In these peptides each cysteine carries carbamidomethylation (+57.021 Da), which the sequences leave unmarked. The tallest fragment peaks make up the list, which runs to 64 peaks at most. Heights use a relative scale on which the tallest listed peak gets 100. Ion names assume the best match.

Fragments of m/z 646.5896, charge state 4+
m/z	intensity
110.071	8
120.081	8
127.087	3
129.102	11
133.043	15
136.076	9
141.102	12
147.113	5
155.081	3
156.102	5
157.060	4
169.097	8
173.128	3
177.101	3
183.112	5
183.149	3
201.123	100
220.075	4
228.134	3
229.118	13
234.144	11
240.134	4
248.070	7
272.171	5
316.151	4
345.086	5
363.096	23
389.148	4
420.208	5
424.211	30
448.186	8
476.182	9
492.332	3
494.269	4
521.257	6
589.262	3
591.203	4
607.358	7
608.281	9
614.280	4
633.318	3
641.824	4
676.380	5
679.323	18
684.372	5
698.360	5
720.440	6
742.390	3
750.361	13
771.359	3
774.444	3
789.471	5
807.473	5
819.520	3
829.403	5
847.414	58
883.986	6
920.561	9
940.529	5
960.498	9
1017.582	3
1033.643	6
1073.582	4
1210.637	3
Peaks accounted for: 147.11 [y1+]; 234.14 [y2+]; 420.21 [y4+]; 521.26 [y5+]; 679.32 [y7+]; 750.36 [y8+]; 847.41 [y9+]; 424.21 [y9++]; 960.50 [y10+]; 1073.58 [y11+]; 1210.64 [y12+]; 883.99 [y17++]; 940.53 [y18++]; 229.12 [b2+]; 389.15 [b3+]; 476.18 [b4+]; 591.20 [b5+]; 129.10 [y1-H2O+]; 829.40 [y9-H2O+]; 201.12 [a2+]; 448.19 [a4+]; 141.10 [internal PA-CO]; 169.10 [internal PA]; 220.08 [internal CS-CO]; 240.13 [internal PAA]; 248.07 [internal CS]; 316.15 [internal SDI]; 345.09 [internal CSD-H2O]; 363.10 [internal CSD]; 492.33 [internal KHLI]; 494.27 [internal LDKH]; 110.07 [imm(H)]; 133.04 [imm(C(cam))]
Assignment: DICSDILTVLDKHLIPAASTGESK 0.99
Chemical formula: C111H187N29O39S | Explained intensity: 75% | Measured neutral mass: 2582.329 Da | Order taken from the database: D1-I2, T8-K12, A18-S19, G21-E22

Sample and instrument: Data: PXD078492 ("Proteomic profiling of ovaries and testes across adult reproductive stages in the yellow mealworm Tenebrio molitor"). Sample source (organism): Tenebrio molitor. Sample conditions: material: ovary; time: 1 days post-eclosion. Proteins were subjected to digestion with trypsin. Which instrument and fragmentation? Q Exactive HF and HCD.